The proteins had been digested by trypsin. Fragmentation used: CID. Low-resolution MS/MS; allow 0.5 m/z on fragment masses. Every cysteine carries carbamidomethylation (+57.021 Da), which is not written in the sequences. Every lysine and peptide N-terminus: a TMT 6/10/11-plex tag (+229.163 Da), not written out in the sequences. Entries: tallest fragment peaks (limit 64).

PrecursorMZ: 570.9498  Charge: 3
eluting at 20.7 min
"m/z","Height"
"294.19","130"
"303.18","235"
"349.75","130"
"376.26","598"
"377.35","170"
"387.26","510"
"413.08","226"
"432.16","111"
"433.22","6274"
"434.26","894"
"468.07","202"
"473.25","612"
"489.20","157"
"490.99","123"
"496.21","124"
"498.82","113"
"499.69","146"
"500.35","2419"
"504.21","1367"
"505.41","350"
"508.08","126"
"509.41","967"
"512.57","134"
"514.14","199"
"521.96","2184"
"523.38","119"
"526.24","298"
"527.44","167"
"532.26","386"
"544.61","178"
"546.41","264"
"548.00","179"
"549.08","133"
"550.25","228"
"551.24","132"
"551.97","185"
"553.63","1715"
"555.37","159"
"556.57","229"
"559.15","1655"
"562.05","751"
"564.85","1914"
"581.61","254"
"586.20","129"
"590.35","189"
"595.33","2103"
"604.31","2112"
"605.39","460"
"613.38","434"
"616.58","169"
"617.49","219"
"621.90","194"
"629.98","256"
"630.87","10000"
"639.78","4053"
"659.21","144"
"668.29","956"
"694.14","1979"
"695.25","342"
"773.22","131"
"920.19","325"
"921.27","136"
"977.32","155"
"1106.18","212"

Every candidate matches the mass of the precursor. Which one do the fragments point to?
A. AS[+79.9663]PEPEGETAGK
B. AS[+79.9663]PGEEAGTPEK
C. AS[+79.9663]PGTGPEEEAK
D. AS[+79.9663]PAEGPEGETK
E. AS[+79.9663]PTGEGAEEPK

A, namely AS[+79.9663]PEPEGETAGK.

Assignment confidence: near certain
Matched peaks:
y1 +K	376.26
y2 +G	433.22
y3 +A	504.21
y4++ +T	303.18
y8++	509.41
b2 +AS[+79.9663]	468.07
b4 +PE	694.14
b8	1106.18
b8++	553.63
b9++ +T	604.31
b10++ +A	639.78
b11++ +G	668.29
y8-H2O++	500.35
y10-H2O++	613.38
b9-H2O++	595.33
b10-H2O++	630.87
y1 M+1	377.35
y2 M+1	434.26
y3 M+1	505.41
b4 M+1	695.25